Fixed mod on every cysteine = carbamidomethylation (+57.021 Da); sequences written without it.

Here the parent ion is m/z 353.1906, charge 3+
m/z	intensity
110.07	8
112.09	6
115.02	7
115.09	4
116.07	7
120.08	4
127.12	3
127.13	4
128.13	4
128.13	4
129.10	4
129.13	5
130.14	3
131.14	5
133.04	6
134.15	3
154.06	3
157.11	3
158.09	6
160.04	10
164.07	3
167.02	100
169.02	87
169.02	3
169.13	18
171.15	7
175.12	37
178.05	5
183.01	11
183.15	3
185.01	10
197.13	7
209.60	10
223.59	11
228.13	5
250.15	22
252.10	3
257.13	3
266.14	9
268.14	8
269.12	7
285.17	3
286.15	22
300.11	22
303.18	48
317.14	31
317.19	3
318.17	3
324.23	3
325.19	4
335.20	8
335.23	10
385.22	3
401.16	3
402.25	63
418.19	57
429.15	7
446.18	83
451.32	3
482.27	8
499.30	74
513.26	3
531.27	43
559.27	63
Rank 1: CRELPVQR
Probability: 99%
Theoretical neutral mass: 1056.5498 Da; Error: +0.1 ppm; Bond coverage: 6 of 7; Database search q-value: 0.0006; Protein: Amino acid transporter heavy chain SLC3A2 (Slc3a2, P10852); Residues: 103-110; Residues the ladder does not order: C1-R2
Annotated peaks:
110.07	8	?
112.09	6	Imm-R-NH3
115.02	7	?
115.09	4	?
116.07	7	?
120.08	4	?
127.12	3	?
127.13	4	?
128.13	4	?
128.13	4	?
129.10	4	?
129.13	5	?
130.14	3	?
131.14	5	?
133.04	6	a1
134.15	3	?
154.06	3	?
157.11	3	y1-H2O
158.09	6	y1-NH3
160.04	10	?
164.07	3	?
167.02	100	?
169.02	87	?
169.02	3	?
169.13	18	int. PV-CO
171.15	7	?
175.12	37	y1
178.05	5	?
183.01	11	?
183.15	3	?
185.01	10	?
197.13	7	int. PV
209.60	10	?
223.59	11	b3++
228.13	5	int. VQ
250.15	22	y4++
252.10	3	?
257.13	3	?
266.14	9	?
268.14	8	?
269.12	7	?
285.17	3	y2-H2O
286.15	22	y2-NH3
300.11	22	b2-NH3
303.18	48	y2
317.14	31	b2
317.19	3	?
318.17	3	?
324.23	3	?
325.19	4	int. PVQ
335.20	8	?
335.23	10	?
385.22	3	y3-NH3
401.16	3	?
402.25	63	y3
418.19	57	a3
429.15	7	b3-NH3
446.18	83	b3
451.32	3	?
482.27	8	y4-NH3
499.30	74	y4
513.26	3	?
531.27	43	a4
559.27	63	b4

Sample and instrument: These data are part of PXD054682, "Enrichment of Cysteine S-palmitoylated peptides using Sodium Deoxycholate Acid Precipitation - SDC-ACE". Organisms in this study: Acyrthosiphon pisum and Mus musculus. Digestion of the proteins employed trypsin. Ion dissociation was performed by HCD.